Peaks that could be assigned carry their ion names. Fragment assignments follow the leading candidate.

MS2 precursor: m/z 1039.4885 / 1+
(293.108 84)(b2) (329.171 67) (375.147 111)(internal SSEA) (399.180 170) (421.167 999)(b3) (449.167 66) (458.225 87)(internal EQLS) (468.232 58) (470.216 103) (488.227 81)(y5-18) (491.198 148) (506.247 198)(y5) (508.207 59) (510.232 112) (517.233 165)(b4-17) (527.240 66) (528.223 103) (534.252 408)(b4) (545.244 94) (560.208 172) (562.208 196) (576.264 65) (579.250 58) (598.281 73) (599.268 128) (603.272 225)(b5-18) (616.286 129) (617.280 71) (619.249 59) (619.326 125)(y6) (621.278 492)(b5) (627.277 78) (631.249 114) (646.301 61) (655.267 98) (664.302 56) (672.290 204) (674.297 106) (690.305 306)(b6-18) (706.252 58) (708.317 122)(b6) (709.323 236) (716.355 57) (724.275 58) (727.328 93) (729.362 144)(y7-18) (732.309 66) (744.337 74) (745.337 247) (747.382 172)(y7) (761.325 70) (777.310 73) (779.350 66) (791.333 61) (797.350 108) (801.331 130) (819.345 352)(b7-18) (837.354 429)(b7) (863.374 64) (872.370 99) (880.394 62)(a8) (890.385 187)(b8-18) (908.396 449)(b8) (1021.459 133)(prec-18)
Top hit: YEQLSSEAL (confident)
PTMs: none
Formula: C45H70N10O18
Calculated mass: 1038.4870 Da
Mass error: -5.5 ppm
Share of listed intensity explained: 56%
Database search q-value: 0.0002

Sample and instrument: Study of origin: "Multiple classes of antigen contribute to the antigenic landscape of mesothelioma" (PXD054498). organism=Homo sapiens. Experimental condition: material: pleural effusion cells; clinical group: epithelioid malignant pleural mesothelioma; extract: HLA class I peptides (W6/32 immunoprecipitation). Enzyme: none (no digestion step). Analysis was carried out on Bruker Daltonics timsTOF series.